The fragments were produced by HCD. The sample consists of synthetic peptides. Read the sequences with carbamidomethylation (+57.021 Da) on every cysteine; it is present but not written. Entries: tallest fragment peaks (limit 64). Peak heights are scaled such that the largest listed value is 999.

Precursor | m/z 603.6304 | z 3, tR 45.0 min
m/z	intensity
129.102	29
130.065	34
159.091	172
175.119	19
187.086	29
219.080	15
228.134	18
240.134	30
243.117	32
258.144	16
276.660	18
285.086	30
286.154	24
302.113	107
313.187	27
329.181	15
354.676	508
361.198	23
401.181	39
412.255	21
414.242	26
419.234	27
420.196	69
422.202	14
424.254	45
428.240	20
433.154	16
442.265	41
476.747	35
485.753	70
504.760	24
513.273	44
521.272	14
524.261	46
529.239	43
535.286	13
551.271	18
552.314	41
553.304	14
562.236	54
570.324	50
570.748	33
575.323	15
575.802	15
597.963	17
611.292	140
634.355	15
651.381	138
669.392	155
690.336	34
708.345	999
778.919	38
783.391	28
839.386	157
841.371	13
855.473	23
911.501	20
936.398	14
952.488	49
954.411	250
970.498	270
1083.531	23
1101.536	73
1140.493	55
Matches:
1) EKAIQVWDMPSYWR [high, 99%]
Elemental formula: C84H121N21O22S; Calculated mass: 1807.8716 Da; Precursor mass error: -1.2 ppm; Explained intensity: 89%; Precursor neutral mass: 1807.869 Da; Order not fixed by the main ion series: E1-K2
Peak identities: imm W at 159.09, y1 at 175.12, internal QV at 228.13, b2-H2O at 240.13, b2 at 258.14, b5-H2O++ at 276.66, internal VW at 286.15, internal WD at 302.11, internal AIQ at 313.19, b3 at 329.18, y5++ at 354.68, y2 at 361.20, internal VWD at 401.18, internal AIQV at 412.26, b7-H2O++ at 419.23, y6++ at 420.20, b4-H2O at 424.25, b7++ at 428.24, internal WDM at 433.15, b4 at 442.27, b8-H2O++ at 476.75, b8++ at 485.75, y3 at 524.26, internal QVWD at 529.24, b9++ at 551.27, b5-H2O at 552.31, y8-NH3++ at 562.24, b5 at 570.32, y8++ at 570.75, y4 at 611.29, b6-H2O at 651.38, b6 at 669.39, y5-H2O at 690.34, y5 at 708.35, y6 at 839.39, b7 at 855.47, y7-H2O at 936.40, b8-H2O at 952.49, y7 at 954.41, b8 at 970.50, b9-H2O at 1083.53, b9 at 1101.54, y8 at 1140.49